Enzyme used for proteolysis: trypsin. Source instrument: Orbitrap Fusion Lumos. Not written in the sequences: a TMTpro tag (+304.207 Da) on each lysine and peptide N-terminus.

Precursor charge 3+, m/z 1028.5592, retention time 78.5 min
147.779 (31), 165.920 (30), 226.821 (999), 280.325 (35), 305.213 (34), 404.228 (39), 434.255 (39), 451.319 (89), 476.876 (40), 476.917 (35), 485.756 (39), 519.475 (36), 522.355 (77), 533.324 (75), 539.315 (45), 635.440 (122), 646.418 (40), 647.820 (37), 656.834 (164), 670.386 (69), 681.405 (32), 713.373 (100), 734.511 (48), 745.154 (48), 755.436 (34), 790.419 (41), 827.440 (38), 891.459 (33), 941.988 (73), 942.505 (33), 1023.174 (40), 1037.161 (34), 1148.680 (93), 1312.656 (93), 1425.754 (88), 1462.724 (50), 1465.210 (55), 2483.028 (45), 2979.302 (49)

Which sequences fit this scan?
LDHHYLNDIPGLENPTSEVLAK [very strong, 99%]

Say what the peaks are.
y1 (451.32); y2 (522.36); y3 (635.44); y4 (734.51); y8 (1148.68); b2 (533.32); b3 (670.39); b4 2+ (404.23); b5 2+ (485.76); b8 (1312.66); b8 2+ (656.83); b9 (1425.75); b9 2+ (713.37); b11 2+ (790.42); b8-H2O 2+ (647.82); tag ion (305.21)

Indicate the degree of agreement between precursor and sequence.
Error in ppm: -0.9 (calculated m/z 1028.5601).